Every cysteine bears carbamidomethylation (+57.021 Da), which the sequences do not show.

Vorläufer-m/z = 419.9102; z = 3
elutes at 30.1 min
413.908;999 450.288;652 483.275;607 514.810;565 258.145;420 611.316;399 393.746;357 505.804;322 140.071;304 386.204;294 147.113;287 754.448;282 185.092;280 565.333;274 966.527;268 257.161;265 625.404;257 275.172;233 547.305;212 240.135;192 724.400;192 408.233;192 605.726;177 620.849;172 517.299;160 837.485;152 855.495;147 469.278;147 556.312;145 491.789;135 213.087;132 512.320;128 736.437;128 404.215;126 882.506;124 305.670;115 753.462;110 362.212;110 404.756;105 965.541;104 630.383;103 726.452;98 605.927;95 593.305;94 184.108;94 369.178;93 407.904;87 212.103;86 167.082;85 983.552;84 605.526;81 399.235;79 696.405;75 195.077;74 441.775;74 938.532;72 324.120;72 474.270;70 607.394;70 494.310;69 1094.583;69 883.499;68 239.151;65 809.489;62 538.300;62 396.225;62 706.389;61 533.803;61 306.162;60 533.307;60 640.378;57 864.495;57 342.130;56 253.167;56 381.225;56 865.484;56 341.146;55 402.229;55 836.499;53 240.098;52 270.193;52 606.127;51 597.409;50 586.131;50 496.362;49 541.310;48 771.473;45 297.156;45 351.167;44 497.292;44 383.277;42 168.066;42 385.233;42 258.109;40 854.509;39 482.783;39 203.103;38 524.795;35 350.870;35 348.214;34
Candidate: QTELRLLEQK
Chance of being right: 99%
Mods: none | Formula: C54H96N16O18 | Error: -0.1 ppm | Matched intensity: 62% | Backbone bonds with an ion: 9 of 9 | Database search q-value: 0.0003 | Precursor neutral mass: 1256.709 Da | Stretches of unproven order: none
Fragment annotation:
413.908  prec-H2O(3+)
450.288  y7(2+)
483.275  b8-H2O(2+)
514.810  y8(2+)
258.145  y2-NH3
611.316  b5-NH3
393.746  y6(2+)
505.804  y8-H2O(2+)
386.204  y3-H2O
147.113  y1
565.333  y9(2+)
966.527  b8-NH3
257.161  y2-H2O
275.172  y2
547.305  b9-H2O(2+)
724.400  b6-NH3
517.299  y4
837.485  b7-NH3
556.312  b9(2+)
213.087  b2-NH3
512.320  int. ELRL
404.215  y3
305.670  b5-H2O(2+)
362.212  b6-H2O(2+)
965.541  b8-H2O
630.383  y5
212.103  b2-H2O
983.552  b8
399.235  int. ELR
441.775  y7-NH3(2+)
1094.583  b9-NH3
306.162  b5-NH3(2+)
342.130  b3-NH3
381.225  int. ELR-H2O
341.146  b3-H2O
836.499  b7-H2O
240.098  int. EQ-H2O
270.193  int. LR
496.362  int. LRLL
383.277  int. LRL
385.233  y6-NH3(2+)
258.109  int. EQ
854.509  b7

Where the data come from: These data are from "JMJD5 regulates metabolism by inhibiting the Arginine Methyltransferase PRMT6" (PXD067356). Species in the dataset: Homo sapiens and Mus musculus. Sample details: genotype: JMJD5 wild type. Protease for the digest: trypsin. MS instrument: Orbitrap Fusion Lumos | fragmentation: HCD.